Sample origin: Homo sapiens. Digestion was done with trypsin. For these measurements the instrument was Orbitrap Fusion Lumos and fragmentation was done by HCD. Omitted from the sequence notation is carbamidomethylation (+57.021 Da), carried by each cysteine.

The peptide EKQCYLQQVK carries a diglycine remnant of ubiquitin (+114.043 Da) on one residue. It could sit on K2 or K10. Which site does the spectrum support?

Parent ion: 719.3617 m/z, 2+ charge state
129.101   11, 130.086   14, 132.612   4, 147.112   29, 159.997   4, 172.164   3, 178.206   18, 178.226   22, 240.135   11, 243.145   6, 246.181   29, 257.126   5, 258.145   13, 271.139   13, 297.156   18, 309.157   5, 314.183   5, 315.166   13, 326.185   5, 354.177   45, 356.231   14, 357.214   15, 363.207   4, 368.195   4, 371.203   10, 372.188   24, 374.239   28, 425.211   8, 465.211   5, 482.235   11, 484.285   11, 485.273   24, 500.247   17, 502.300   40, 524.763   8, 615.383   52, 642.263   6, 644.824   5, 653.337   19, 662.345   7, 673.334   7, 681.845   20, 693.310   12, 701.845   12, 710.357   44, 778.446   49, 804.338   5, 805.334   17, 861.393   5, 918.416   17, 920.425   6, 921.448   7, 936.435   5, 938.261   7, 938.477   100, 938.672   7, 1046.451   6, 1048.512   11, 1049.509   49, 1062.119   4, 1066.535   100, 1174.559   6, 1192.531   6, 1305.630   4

EK[GG]QCYLQQVK, modified at K2. Compatible with y5 at 615.383, y7 at 938.477 and y8 at 1066.535: K2. Not compatible: K10.

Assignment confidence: confident
Assigned peaks: y1-18 (129.101) | y1-17 (130.086) | y1 (147.112) | y2 (246.181) | int QQ (257.126) | b2-18 (354.177) | y3-18 (356.231) | y3-17 (357.214) | int K[GG]Q (371.203) | b2 (372.188) | y3 (374.239) | b3-18 (482.235) | y4-18 (484.285) | y4-17 (485.273) | b3 (500.247) | y4 (502.300) | y5 (615.383) | b4-18 (642.263) | precursor-18^2 (710.357) | y6 (778.446) | b5-18 (805.334) | b6-18 (918.416) | y7-17 (921.448) | y7 (938.477) | y8-17 (1049.509) | y8 (1066.535) | b8 (1192.531)